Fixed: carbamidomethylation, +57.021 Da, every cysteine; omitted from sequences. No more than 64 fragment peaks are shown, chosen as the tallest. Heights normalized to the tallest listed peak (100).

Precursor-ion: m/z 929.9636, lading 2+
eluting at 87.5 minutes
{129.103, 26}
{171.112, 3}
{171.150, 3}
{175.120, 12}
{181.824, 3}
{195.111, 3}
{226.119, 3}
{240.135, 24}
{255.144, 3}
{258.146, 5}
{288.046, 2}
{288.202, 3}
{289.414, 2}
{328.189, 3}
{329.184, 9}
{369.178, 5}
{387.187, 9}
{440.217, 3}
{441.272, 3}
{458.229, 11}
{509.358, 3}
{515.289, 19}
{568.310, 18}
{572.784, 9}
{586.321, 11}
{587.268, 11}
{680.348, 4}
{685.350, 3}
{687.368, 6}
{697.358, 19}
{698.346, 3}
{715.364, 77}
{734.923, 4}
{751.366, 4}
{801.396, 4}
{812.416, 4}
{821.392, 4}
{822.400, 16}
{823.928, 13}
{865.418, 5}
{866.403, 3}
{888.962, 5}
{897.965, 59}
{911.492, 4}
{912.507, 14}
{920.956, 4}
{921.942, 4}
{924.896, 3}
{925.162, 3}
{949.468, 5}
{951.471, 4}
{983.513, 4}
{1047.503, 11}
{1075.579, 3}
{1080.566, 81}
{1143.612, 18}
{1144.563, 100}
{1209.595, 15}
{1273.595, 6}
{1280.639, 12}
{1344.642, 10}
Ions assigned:
175.120 y1 +R
751.366 y6
822.400 y7 +A
1047.503 y9 +PQ
1144.563 y10 +P
572.784 y10^2
1273.595 y11 +E
1344.642 y12 +A
801.396 y14^2 +EK
258.146 b2 +KE
387.187 b3 +E
515.289 b4 +K
586.321 b5 +A
715.364 b6 +E
812.416 b7 +P
983.513 y9-64
1080.566 y10-64
1280.639 y12-64
240.135 b2-18
369.178 b3-18
568.310 b5-18
697.358 b6-18
698.346 b6-17
687.368 a6
897.965 p-64^2
920.956 p-18^2
226.119 int PQ
329.184 int EKA
458.229 int EEKA
Best candidate: KEEKAEPPQAM[Oxidation]NALMR (60%) / KEEKAEPPQAMNALM[Oxidation]R (40%)
From protein: Interleukin enhancer-binding factor 3 (ILF3, Q12906)
Residues: 393-408
Protein's organism: Homo sapiens
Neutral mass: 1857.913 Da

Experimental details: Material from Homo sapiens was analysed. The sample: material: cell line; strain: PEO1. Cleavage enzyme: trypsin. The fragments were produced by HCD.